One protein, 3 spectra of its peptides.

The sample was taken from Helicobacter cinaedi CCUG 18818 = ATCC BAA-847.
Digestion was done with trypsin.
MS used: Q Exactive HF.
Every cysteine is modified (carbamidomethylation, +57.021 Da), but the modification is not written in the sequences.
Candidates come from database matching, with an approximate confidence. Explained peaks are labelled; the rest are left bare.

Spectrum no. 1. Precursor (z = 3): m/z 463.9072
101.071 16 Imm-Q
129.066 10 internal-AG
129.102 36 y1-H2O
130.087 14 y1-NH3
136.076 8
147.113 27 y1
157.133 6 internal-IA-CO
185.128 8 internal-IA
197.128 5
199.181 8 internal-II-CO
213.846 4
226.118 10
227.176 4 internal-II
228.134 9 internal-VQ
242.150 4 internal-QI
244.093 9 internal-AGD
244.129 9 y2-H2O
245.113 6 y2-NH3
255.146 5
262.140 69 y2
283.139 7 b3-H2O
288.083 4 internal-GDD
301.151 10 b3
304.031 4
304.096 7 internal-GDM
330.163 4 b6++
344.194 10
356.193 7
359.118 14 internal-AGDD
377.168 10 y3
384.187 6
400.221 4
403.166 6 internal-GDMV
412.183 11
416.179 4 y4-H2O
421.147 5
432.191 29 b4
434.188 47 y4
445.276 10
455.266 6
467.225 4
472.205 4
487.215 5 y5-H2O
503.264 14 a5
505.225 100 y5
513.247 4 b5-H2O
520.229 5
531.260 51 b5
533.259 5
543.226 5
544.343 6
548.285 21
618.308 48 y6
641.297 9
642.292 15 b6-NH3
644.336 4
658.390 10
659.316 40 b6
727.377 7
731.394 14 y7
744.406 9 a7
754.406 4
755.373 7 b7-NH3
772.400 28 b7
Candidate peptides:
#1 KGDMVQIIAGDDK [0.99]

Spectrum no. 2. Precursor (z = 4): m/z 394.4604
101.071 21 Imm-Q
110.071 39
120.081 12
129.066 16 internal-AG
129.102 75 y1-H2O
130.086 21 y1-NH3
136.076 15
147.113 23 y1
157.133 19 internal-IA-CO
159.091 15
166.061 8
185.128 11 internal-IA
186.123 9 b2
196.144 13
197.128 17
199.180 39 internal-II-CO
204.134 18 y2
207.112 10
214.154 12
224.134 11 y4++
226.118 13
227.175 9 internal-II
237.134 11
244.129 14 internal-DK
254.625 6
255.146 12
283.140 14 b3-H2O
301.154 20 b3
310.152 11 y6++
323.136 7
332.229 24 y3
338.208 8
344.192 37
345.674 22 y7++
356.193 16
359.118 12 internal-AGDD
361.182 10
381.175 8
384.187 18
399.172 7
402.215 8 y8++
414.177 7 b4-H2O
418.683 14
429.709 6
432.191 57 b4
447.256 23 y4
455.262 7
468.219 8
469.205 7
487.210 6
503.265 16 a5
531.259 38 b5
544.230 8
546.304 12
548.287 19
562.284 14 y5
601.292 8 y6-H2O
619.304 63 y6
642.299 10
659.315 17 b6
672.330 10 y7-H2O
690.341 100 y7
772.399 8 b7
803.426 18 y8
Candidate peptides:
#1 KGDMVQIIAGDDKGK [0.99]

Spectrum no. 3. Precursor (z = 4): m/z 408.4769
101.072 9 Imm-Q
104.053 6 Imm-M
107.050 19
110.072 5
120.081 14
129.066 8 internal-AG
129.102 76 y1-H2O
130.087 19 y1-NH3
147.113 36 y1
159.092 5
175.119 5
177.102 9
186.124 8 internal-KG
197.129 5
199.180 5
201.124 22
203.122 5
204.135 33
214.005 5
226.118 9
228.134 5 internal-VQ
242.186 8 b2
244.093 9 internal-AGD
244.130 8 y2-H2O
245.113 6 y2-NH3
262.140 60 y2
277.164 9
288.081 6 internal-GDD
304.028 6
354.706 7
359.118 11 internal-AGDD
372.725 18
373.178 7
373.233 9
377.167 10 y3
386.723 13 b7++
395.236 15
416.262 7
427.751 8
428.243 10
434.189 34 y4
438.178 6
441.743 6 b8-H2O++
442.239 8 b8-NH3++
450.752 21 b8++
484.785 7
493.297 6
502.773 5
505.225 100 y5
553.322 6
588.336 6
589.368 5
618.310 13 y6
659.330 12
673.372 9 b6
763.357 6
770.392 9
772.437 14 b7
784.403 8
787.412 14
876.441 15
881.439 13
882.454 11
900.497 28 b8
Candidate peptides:
#1 IKKGDMVQIIAGDDK [0.99]

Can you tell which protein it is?
Large ribosomal subunit protein uL24 (rplX, A0AAI8QGK7).

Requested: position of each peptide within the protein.
IKKGDMVQIIAGDDK (6-20), KGDMVQIIAGDDK (8-20), KGDMVQIIAGDDKGK (8-22).

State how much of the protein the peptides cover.
They account for 17 of the protein's 78 residues (22%).